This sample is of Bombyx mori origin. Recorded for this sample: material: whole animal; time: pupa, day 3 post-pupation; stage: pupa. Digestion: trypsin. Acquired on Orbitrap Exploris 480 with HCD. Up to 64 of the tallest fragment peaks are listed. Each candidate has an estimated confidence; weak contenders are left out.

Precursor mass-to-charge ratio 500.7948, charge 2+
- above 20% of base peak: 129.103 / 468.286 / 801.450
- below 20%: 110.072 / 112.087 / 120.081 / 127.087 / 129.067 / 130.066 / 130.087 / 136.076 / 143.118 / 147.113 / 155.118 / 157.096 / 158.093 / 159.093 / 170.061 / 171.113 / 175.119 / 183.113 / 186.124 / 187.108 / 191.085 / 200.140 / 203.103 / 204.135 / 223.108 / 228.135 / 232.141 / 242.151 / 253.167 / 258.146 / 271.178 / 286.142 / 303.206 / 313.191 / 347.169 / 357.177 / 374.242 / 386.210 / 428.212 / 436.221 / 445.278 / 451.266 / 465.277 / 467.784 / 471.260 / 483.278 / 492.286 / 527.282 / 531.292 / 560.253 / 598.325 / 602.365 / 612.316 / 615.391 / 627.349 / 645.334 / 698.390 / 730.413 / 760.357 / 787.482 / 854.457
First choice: AKAN(deam)GLAAVGK (99%)
Error: +3.7 ppm
Matched intensity: 58%
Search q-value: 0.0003
Order not shown by the fragments: G5-L6
Peak assignments:
y1+: 147.113
y2+: 204.135
y3+: 303.206
y4+: 374.242
y5+: 445.278
y7+: 615.391
y8+: 730.413
y9+: 801.450
y10++: 465.277
b2+: 200.140
b3+: 271.178
b4+: 386.210
b7+: 627.349
b8+: 698.390
y1-H2O+: 129.103
y1-NH3+: 130.087
y2-H2O+: 186.124
y2-NH3+: 187.108
b2-NH3+: 183.113
b3-H2O+: 253.167
precursor-NH3++: 492.286
AVG internal: 228.135
GLA internal: 242.151
N(deam)GL internal: 286.142
GLAA internal: 313.191
AN(deam)GL internal: 357.177